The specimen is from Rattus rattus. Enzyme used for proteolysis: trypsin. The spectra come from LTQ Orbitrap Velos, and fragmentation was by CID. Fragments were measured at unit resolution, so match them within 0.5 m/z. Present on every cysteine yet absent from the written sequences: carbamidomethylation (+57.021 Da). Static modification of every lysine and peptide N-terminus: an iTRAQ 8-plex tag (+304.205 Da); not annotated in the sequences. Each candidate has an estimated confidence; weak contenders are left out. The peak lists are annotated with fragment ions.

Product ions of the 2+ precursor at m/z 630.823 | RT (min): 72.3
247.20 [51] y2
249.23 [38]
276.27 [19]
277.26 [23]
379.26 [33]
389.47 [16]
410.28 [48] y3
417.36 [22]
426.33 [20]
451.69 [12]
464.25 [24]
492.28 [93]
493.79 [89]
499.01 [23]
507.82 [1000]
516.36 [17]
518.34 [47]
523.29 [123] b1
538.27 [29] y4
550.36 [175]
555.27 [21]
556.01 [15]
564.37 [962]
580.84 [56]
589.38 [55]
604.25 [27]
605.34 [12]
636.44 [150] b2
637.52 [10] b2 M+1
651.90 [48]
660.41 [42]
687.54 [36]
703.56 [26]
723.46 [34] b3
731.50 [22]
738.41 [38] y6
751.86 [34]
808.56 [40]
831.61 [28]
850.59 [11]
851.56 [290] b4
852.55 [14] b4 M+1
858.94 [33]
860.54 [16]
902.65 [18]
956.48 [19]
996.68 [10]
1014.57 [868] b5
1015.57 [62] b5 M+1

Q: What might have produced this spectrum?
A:
1. W(+31.99)LSQYID (probable)

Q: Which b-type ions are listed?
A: b1, b2, b3, b4 and b5.

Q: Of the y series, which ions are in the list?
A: y2, y3, y4 and y6.

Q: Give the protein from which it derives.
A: small monomeric GTPase (Sar1a, A0A8I5ZTV6, Rattus norvegicus), residues 192 to 198.